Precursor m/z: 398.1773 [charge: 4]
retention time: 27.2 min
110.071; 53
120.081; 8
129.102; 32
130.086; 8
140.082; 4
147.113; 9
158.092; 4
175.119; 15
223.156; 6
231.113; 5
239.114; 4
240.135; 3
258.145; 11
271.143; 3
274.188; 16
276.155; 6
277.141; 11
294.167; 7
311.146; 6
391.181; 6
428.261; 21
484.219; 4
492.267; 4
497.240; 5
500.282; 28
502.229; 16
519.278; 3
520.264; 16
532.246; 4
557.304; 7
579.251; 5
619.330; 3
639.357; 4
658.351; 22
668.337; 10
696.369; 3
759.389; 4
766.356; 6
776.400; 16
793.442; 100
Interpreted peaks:
* 110.071 = immonium H
* 175.119 = y1
* 766.356 = y8
* 532.246 = y6
* 158.092 = y1-NH3
Call: VM[+15.9949]NPNDHPHGGGEGR
Confidence in the match: 0.35

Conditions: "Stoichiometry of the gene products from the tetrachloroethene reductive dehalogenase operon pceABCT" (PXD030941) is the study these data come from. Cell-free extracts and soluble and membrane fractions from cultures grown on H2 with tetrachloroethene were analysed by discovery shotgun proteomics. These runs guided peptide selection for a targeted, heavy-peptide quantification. The digesting enzyme was trypsin. Instrument of acquisition: Orbitrap Exploris 480.